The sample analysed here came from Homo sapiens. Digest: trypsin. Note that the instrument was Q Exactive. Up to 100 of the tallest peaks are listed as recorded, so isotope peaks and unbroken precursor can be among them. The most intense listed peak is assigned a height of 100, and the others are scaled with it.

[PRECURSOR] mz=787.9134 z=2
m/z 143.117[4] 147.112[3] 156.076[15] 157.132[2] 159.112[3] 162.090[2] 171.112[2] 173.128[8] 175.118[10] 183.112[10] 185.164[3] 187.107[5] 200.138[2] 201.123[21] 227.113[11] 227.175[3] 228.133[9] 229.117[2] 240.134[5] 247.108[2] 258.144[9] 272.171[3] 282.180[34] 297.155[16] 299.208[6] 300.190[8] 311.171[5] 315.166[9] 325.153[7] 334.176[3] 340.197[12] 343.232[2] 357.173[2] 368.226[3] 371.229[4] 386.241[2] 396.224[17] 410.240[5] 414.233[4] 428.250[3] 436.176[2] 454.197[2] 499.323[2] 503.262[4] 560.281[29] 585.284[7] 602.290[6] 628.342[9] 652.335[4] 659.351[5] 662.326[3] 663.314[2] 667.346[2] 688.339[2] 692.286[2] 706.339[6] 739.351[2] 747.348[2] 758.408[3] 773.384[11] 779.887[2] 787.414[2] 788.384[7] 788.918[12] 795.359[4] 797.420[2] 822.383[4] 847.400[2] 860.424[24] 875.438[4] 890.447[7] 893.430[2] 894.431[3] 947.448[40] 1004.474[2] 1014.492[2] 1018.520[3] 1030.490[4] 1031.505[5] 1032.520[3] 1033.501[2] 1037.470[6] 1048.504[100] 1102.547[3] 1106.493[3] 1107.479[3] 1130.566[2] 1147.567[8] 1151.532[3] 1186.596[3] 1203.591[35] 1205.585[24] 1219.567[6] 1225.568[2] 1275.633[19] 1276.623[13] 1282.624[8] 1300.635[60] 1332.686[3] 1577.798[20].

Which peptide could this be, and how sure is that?
ISVAGVTSSNVGYLAH 0.99

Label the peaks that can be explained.
y(10) at 1048.504 | y(9) at 947.448 | b(3)-H2O at 282.180 | y(5) at 560.281 | y(8) at 860.424 | b(2) at 201.123 | y(13) at 1275.633 | y(1) at 156.076 | y(3) at 340.197 | y(7) at 773.384 | y(2) at 227.113 | b(2)-H2O at 183.112 | internal-VAG at 228.133 | internal-SVAG at 315.166 | internal-SVA at 258.144 | a(2) at 173.128 | b(3) at 300.190 | y(11) at 1147.567 | y(6) at 659.351 | b(5)-H2O at 410.240 | internal-SV at 187.107 | internal-SVA-H2O at 240.134 | y(4) at 503.262 | y(10)-H2O at 1030.490 | b(4) at 371.229 | internal-VA-CO at 143.117 | internal-GYL at 334.176 | b(5) at 428.250 | y(12)-H2O at 1186.596 | internal-SV-CO at 159.112 | internal-VA at 171.112 | a(4) at 343.232

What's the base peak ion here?
The m/z 1048.504 peak is y(10), meaning the last 10 residues (TSSNVGYLAH), charge 1+.

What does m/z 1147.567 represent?
mz=1147.567; ion=y(11); description=the last 11 residues (VTSSNVGYLAH), charge 1+

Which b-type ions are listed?
b2, b3, b4 and b5.

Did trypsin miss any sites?
There are none.